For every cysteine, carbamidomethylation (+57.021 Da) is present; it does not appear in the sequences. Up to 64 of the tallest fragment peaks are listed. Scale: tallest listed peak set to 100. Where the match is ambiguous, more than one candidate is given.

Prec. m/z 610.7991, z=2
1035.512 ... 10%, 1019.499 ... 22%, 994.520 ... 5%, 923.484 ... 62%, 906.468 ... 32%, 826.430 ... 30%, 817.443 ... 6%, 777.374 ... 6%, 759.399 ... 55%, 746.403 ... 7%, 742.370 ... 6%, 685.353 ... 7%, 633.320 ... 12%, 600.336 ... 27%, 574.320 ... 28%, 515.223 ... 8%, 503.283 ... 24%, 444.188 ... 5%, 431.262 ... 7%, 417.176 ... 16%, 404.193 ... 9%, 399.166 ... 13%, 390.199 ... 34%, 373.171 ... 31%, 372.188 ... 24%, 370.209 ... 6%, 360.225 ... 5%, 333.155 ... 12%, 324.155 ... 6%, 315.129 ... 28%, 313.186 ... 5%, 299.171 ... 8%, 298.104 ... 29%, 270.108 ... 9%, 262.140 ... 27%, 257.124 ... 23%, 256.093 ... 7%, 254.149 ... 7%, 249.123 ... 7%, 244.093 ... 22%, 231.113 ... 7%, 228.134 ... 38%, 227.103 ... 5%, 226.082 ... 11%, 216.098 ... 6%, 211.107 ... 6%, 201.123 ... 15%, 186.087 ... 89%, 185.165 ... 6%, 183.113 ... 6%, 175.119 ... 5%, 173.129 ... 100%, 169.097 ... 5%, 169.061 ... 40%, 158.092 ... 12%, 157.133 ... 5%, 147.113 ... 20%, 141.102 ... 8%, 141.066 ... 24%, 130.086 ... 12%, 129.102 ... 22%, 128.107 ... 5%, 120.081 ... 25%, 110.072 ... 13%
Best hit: ANEFGQAIQDK (firm)
Mods: none
Theoretical neutral mass: 1219.5833 Da
Precursor error: +0.3 ppm
Backbone bonds with an ion: 8 of 10
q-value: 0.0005
Observed mass: 1219.584 Da
Order not fixed by the main ion series: A1-N2, G5-Q6
Ions assigned:
imm. F	120.081
y1-H2O	129.102
y1-NH3	130.086
y1	147.113
a2	158.092
b2-NH3	169.061
b2	186.087
internal NE-CO	216.098
internal NE-H2O	226.082
internal NE	244.093
internal GQA	257.124
y2	262.140
b3-NH3	298.104
internal QAI	313.186
b3	315.129
internal FGQ	333.155
internal GQAI	370.209
y3-H2O	372.188
y3-NH3	373.171
y3	390.199
internal FGQA	404.193
b4-H2O	444.188
y4	503.283
y5	574.320
y6-NH3	685.353
y7-NH3	742.370
y7	759.399
y8	906.468
y9	1035.512

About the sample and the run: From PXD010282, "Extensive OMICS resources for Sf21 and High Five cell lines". Organisms in this study: Spodoptera frugiperda and Trichoplusia ni. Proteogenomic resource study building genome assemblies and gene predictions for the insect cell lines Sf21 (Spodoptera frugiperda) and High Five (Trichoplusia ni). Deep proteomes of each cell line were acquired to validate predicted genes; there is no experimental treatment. Experimental condition: strain: Sf21; material: cells; extract: tryptic peptides, high pH reversed-phase prefractionated; method: MaxQuant Andromeda peak list, HCD FTMS. The digest was prepared with trypsin. Processing: isotope clusters collapsed and converted to charge 1; other peaks left as measured.